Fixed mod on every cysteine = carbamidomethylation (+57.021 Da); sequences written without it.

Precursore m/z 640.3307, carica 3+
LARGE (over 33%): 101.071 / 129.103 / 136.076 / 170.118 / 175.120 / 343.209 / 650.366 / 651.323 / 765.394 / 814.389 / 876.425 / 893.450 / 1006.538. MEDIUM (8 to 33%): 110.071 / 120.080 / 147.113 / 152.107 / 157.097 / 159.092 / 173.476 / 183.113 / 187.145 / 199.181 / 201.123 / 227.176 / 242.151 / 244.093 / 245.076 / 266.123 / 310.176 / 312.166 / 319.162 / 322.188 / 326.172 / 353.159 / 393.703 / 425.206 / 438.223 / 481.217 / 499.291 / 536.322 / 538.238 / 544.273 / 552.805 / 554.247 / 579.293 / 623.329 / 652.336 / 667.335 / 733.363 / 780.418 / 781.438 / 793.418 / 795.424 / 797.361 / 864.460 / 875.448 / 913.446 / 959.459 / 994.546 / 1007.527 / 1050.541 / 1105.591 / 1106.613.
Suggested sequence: TNHQGIYVLQDNK(hib)FR
Est. probability: 90%
Molecular formula: C85H131N25O26; Monoisotopic mass: 1917.9697 Da; Precursor mass error: +0.3 ppm; Intensity explained: 51%; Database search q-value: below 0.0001; Species: Mus musculus; Order not shown by the fragments: T1-H3
Peak identities:
101.071  imm. Q
110.071  imm. H
120.080  imm. F
136.076  imm. Y
175.120  y1
242.151  internal-LQ
244.093  internal-QD
266.123  internal-HQ
322.188  y2
353.159  b3
438.223  y6-H2O++
481.217  b4
536.322  y3
538.238  b5
623.329  a6
650.366  y4
651.323  b6
765.394  y5
797.361  b7-NH3
814.389  b7
875.448  y6-H2O
876.425  y6-NH3
893.450  y6
913.446  b8
1006.538  y7
1105.591  y8

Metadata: The sample is from Mus musculus. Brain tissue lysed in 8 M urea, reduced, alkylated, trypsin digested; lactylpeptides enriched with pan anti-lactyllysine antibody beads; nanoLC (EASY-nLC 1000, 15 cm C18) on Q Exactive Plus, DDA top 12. Proteins were subjected to digestion with trypsin. Measured on Q Exactive Plus (HCD).